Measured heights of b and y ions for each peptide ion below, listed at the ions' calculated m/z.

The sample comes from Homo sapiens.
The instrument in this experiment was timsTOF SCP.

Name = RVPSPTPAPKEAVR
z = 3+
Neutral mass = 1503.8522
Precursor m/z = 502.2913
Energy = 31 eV
(256.177 395) b2
(269.161 194) b5++
(301.685 290) y5++
(345.224 143) y3
(350.211 283) y6++
(385.730 67) y7++
(434.256 137) y8++
(440.262 672) b4
(474.267 146) y4
(533.306 29) y10++
(602.362 373) y5
(638.362 1000) b6
(699.415 283) y6
(770.452 172) y7
(806.452 131) b8
(867.505 229) y8
(968.552 64) y9

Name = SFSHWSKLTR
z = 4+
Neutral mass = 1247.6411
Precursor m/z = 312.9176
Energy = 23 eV
(276.167 552) y2
(389.251 672) y3
(517.346 463) y4
(604.378 299) y5
(790.457 1000) y6

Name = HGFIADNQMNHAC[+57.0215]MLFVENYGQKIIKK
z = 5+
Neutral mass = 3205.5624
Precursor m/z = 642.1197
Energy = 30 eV
(228.124 296) b4++
(342.156 392) b3
(378.177 422) b7++
(388.292 367) y3
(442.206 638) b8++
(455.240 548) b4
(489.311 397) y8++
(501.376 286) y4
(526.277 437) b5
(546.332 266) y9++
(610.854 442) y10++
(629.471 357) y5
(633.278 513) b11++
(641.304 603) b6
(660.388 372) y11++
(668.796 502) b12++
(733.922 337) y12++
(748.812 1000) b13++
(755.347 392) b7
(757.529 101) y6
(790.464 347) y13++
(814.332 266) b14++
(814.551 377) y7
(870.874 196) b15++
(883.406 191) b8
(977.614 216) y8
(1220.700 50) y10

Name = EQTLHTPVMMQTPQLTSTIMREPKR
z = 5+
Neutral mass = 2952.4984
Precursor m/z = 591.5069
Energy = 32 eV
(303.214 370) y2
(400.267 333) y3
(453.738 398) b8++
(529.309 493) y4
(559.311 391) y9++
(609.299 435) b5
(609.835 659) y10++
(666.377 384) y11++
(710.347 152) b6
(730.406 449) y12++
(778.932 1000) y13++
(906.468 225) b8

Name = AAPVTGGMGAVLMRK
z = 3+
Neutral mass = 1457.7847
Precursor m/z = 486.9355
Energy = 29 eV
(339.203 296) b4
(434.254 1000) y3
(510.278 271) y10++
(547.338 296) y4
(554.293 138) b7
(560.802 424) y11++
(646.407 266) y5
(658.862 133) y13++
(717.444 424) y6
(774.465 103) y7
(962.527 49) y9
(1019.549 197) y10
(1120.597 212) y11

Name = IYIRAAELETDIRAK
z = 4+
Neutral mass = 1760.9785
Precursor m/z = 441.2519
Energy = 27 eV
(352.208 1000) y6++
(374.251 435) y3
(487.335 543) y4
(530.295 663) b9++
(546.340 467) b4
(602.362 652) y5
(703.410 217) y6
(817.457 228) b7
(832.452 565) y7
(930.541 685) b8
(1074.579 239) y9

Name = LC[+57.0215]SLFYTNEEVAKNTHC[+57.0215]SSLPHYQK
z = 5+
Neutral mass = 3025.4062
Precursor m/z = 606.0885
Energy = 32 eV
(274.122 800) b2
(275.171 478) y2
(288.150 922) y4++
(336.677 600) y5++
(361.154 713) b3
(438.235 496) y3
(474.238 409) b4
(560.266 896) y9++
(575.294 461) y4
(621.307 713) b5
(628.796 156) y10++
(672.346 1000) y5
(736.341 887) y12++
(778.377 591) b13++
(785.430 417) y6
(800.388 487) y13++
(835.907 452) y14++
(872.462 452) y7
(959.495 391) y8
(999.460 339) b8
(1119.525 574) y9

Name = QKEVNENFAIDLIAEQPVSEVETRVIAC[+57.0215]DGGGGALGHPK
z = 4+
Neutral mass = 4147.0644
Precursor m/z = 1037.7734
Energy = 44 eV
(386.203 523) b3
(438.246 83) y4
(485.272 385) b4
(495.238 358) b8++
(551.330 514) y5
(587.299 670) b10++
(599.315 761) b5
(644.812 1000) b11++
(679.389 486) y7
(701.354 303) b12++
(728.357 495) b6
(757.896 449) b13++
(793.415 624) b14++
(833.428 605) y17++
(850.453 431) y10
(857.936 504) b15++
(921.965 716) b16++
(1153.582 431) y23++
(1288.617 431) b11

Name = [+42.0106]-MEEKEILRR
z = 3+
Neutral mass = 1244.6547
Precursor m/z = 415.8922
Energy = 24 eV
(279.198 949) y4++
(303.101 388) b2
(331.220 76) y2
(343.719 369) y5++
(407.767 567) y6++
(472.288 1000) y7++
(536.809 751) y8++
(557.388 146) y4
(686.431 350) y5